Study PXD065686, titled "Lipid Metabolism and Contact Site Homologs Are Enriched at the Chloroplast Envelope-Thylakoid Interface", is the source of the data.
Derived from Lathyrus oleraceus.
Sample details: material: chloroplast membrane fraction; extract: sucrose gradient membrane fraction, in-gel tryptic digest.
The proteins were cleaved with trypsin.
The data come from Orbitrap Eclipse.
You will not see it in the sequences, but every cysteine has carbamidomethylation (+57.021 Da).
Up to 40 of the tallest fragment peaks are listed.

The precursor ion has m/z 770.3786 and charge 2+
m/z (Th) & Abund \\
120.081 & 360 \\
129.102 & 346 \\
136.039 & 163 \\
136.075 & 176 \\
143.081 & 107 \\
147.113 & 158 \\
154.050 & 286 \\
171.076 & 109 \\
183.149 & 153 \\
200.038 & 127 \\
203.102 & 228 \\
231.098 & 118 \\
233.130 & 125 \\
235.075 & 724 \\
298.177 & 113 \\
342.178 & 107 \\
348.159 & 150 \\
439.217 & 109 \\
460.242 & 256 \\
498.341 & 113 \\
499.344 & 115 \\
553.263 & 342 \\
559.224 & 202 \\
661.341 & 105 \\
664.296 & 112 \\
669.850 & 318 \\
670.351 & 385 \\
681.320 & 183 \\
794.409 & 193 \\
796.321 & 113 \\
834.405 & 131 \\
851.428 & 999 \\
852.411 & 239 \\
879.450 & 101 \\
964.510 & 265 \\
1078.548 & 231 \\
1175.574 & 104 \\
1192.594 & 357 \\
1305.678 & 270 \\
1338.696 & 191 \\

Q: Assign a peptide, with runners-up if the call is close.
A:
1. SM[Oxidation]LNNLGLQNYEK [0.99]

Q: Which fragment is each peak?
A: y1-H2O = 129.102, immonium Y = 136.075, y1 = 147.113, b2-CH4SO = 171.076, b2 = 235.075, int(LNN) = 342.178, b3 = 348.159, y3 = 439.217, y4 = 553.263, b5-NH3 = 559.224, y5-NH3 = 664.296, y5 = 681.320, y6 = 794.409, y7-NH3 = 834.405, y7 = 851.428, y8 = 964.510, y9 = 1078.548, y10-NH3 = 1175.574, y10 = 1192.594, y11 = 1305.678

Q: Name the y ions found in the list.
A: y1, y3, y4, y5, y6, y7, y8, y9, y10 and y11.

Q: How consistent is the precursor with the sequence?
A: Using the theoretical m/z of 770.3772, one obtains an error of +1.8 ppm.

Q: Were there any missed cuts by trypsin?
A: There are none.

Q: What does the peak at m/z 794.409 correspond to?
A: The signal at m/z 794.409 corresponds to y6, namely the last 6 residues (LQNYEK), charge 1+.